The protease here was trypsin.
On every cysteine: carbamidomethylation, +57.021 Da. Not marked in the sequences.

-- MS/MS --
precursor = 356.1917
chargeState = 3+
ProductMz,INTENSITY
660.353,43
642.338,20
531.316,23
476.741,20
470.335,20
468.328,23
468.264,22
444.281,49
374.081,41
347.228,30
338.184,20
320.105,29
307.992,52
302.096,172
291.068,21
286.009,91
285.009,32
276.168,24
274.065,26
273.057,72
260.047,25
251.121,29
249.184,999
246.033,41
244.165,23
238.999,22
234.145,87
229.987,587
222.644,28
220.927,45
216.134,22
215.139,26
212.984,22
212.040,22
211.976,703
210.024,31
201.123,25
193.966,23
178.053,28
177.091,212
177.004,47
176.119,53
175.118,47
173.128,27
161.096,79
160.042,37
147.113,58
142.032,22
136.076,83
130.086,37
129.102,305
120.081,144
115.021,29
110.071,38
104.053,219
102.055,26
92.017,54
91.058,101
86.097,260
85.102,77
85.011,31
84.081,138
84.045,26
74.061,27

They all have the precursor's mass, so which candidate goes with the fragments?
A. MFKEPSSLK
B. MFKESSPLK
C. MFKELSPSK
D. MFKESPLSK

Final answer: D, MFKESPLSK.

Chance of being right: 99%
Annotated peaks:
74.061 y1^2
84.045 immonium E-H2O
84.081 immonium K-NH3
86.097 immonium L/I
102.055 immonium E
104.053 immonium M
120.081 immonium F
129.102 y1-H2O
130.086 y1-NH3
147.113 y1
216.134 y2-H2O
222.644 y4^2
234.145 y2
251.121 a2
347.228 y3
444.281 y4
468.264 y8^2
531.316 y5
642.338 y6-H2O
660.353 y6